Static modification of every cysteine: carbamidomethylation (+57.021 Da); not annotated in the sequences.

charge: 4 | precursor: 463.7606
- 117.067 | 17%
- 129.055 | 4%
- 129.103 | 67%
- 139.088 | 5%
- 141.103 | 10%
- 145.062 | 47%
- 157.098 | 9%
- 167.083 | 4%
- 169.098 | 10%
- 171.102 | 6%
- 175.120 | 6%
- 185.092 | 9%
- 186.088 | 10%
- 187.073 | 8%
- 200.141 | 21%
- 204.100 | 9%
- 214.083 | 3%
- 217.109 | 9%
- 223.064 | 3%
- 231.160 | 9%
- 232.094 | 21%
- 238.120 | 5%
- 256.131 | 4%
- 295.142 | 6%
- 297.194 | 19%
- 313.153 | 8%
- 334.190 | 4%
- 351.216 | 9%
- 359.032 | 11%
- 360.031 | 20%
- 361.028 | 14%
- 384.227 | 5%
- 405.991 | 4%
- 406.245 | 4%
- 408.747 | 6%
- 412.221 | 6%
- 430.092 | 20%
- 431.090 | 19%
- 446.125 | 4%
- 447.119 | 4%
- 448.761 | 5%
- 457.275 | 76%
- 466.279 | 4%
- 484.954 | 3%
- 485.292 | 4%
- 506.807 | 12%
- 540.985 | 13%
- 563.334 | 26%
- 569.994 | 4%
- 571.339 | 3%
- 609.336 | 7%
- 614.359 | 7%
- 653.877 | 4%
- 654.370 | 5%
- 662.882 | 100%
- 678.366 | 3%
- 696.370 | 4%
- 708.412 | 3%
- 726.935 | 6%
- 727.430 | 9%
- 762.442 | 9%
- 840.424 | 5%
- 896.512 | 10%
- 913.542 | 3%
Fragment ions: 117.067 a2, 141.103 int. PA-CO, 145.062 b2, 157.098 int. SP-CO, 167.083 int. SP-H2O, 169.098 int. PA, 175.120 y1, 185.092 int. SP, 200.141 int. AK, 204.100 a3, 214.083 b3-H2O, 232.094 b3, 256.131 b6-NH3++, 295.142 int. PSQ-H2O, 297.194 int. PAK, 313.153 int. PSQ, 351.216 y3-H2O, 384.227 int. SPAK, 405.991 y15++++, 406.245 y15++++ M+1, 408.747 y7++, 412.221 int. PSQV, 448.761 y8-NH3++, 457.275 y8++, 466.279 y4, 484.954 y13+++, 485.292 y13+++ M+1, 506.807 y9++, 540.985 y15+++, 563.334 y5, 569.994 y16+++, 609.336 int. PAKPSQ, 614.359 y11++, 653.877 y12-H2O++, 654.370 y12-NH3++, 662.882 y12++, 726.935 y13++, 727.430 y13++ M+1, 762.442 y14++, 840.424 b9, 896.512 y8-NH3, 913.542 y8
Proposed peptide: SGSPAKPSQVPPRPPPPR (confident)
PTMs: none
Precursor mass error: +1.0 ppm
Share of listed intensity explained: 70%
Source protein: Mitogen-activated protein kinase kinase kinase kinase 3 (MAP4K3, Q8IVH8)
Observed mass: 1851.013 Da
Order taken from the database: S1-G2, S8-Q9, P12-R13

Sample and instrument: The material is from Homo sapiens. The experiment used HCD for fragmentation.